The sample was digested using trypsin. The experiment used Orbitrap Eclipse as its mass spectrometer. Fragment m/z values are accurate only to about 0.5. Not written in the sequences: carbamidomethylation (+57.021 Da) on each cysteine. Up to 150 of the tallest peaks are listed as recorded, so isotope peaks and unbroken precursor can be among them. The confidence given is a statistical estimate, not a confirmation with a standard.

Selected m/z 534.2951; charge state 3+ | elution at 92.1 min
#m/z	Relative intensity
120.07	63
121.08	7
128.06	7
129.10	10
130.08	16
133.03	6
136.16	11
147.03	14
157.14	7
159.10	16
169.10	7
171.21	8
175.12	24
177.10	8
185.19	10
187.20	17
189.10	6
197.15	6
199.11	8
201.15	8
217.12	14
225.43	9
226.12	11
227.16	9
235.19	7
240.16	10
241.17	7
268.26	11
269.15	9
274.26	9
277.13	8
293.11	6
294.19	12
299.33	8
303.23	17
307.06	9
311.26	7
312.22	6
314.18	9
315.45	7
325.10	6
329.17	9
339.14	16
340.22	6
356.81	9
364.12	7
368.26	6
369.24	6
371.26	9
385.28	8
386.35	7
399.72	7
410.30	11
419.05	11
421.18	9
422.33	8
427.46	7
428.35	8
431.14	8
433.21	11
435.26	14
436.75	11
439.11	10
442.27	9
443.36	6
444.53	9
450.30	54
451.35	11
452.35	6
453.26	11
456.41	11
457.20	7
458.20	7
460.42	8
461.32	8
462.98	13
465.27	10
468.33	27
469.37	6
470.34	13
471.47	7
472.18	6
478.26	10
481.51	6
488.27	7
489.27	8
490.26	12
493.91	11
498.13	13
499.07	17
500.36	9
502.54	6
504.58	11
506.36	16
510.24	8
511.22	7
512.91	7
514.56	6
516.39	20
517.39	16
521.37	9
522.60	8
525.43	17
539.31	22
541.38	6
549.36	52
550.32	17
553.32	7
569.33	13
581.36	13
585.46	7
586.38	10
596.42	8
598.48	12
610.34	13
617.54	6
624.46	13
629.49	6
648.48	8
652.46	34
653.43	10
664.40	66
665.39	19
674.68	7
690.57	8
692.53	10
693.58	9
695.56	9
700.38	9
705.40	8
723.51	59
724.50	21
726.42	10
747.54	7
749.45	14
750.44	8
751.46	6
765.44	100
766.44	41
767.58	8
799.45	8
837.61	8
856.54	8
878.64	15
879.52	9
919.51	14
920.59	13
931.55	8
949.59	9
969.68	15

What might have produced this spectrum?
APGIAEIAITDVFQR
Conf.: 0.99

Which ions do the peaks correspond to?
  120.07 immonium F
  157.14 y1-H2O
  169.10 b2
  175.12 y1
  226.12 b3
  303.23 y2
  410.30 b5
  450.30 y3
  451.35 y3 isotope
  539.31 b6
  549.36 y4
  550.32 y4 isotope
  596.42 y10^2
  652.46 b7
  653.43 b7 isotope
  664.40 y5
  665.39 y5 isotope
  723.51 b8
  724.50 b8 isotope
  765.44 y6
  766.44 y6 isotope
  949.59 y8

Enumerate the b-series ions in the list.
b2, b3, b5, b6, b7 and b8.

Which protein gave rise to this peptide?
Peptidase M76 family protein (TGME49_257110, S8F3L5), residues 570 to 584.